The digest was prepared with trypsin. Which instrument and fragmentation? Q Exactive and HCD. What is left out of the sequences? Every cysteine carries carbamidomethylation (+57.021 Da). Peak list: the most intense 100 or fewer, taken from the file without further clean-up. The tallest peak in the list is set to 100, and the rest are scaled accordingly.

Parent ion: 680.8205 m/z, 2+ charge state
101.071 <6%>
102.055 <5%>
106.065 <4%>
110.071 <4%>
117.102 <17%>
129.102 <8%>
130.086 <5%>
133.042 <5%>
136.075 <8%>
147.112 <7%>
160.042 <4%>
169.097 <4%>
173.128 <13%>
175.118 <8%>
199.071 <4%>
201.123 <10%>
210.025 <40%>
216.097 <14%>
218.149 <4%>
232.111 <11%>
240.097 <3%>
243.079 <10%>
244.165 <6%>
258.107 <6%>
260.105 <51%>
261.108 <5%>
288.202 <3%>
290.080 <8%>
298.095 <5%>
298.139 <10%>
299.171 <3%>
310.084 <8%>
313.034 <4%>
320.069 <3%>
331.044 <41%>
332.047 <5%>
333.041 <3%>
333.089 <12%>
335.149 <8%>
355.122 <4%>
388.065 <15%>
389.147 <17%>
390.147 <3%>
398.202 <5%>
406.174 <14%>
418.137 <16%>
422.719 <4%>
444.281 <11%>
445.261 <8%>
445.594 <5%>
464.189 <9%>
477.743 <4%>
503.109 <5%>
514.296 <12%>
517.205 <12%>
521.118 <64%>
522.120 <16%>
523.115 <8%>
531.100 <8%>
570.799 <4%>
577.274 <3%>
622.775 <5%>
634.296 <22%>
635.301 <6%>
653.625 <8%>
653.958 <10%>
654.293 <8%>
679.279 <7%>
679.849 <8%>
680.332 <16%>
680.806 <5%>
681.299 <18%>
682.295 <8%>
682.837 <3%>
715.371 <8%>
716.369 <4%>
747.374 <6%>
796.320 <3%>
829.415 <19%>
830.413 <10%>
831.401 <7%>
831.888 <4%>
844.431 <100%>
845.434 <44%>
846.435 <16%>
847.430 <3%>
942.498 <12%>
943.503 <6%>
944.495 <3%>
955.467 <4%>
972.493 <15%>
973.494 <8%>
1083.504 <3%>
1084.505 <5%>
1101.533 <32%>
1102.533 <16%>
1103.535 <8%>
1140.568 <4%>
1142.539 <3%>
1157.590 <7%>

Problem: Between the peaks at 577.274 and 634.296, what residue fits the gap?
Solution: The residue mass of glycine (G) is 57.021, which matches the gap of 57.022.

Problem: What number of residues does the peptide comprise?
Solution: Length: 11 residues.

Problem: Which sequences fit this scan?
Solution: VCEQPLGLECR, 99%

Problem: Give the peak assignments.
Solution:
101.071,imm. Q
102.055,imm. E
133.042,imm. C(cam)
175.118,y1
232.111,a2
260.105,b2
261.108,b2 13C
335.149,y2
389.147,b3
390.147,b3 13C
418.137,internal CEQ
422.719,y7 2+
464.189,y3
477.743,y8-H2O 2+
517.205,b4
577.274,y4
622.775,y10-NH3 2+
634.296,y5
635.301,y5 13C
747.374,y6
844.431,y7
845.434,y7 13C
846.435,y7 13C2
955.467,y8-NH3
972.493,y8
973.494,y8 13C
1084.505,y9-NH3
1101.533,y9
1102.533,y9 13C
1103.535,y9 13C2

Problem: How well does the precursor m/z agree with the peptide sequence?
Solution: -0.8 ppm, based on a calculated m/z of 680.8210.